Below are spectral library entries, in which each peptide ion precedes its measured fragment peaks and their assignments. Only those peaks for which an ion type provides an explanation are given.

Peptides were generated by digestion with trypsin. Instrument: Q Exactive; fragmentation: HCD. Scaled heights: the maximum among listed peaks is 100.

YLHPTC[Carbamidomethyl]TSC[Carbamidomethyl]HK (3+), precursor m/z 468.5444
110.072 = 70 = imm. H
129.103 = 35 = y1-H2O
130.086 = 15 = y1-NH3
133.043 = 15 = imm. C(cam)
136.076 = 100 = imm. Y
147.113 = 19 = y1
249.159 = 22 = a2
266.161 = 4 = y2-H2O
284.172 = 9 = y2
376.495 = 6 = y9^3
385.130 = 4 = int. SC[Carbamidomethyl]H
396.206 = 5 = b3-H2O
414.213 = 17 = b3
444.201 = 9 = y3
486.707 = 5 = y8-H2O^2
495.710 = 15 = y8^2
531.234 = 13 = y4
555.235 = 8 = y9-H2O^2
632.283 = 8 = y5
792.312 = 12 = y6
893.355 = 10 = y7
990.412 = 20 = y8
Confidence: 99%

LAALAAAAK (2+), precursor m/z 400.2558
115.087 = 7 = int. AA-CO
129.102 = 19 = y1-H2O
130.087 = 9 = y1-NH3
143.082 = 10 = int. AA
147.113 = 16 = y1
157.134 = 100 = a2
185.129 = 83 = b2
200.141 = 7 = y2-H2O
201.124 = 9 = y2-NH3
214.119 = 15 = int. AAA
218.150 = 20 = y2
256.166 = 43 = b3
285.155 = 22 = int. AAAA
289.187 = 26 = y3
327.204 = 26 = int. AALA
360.225 = 26 = y4
431.261 = 40 = y5
544.345 = 24 = y6
615.382 = 86 = y7
686.421 = 56 = y8
Confidence: 99%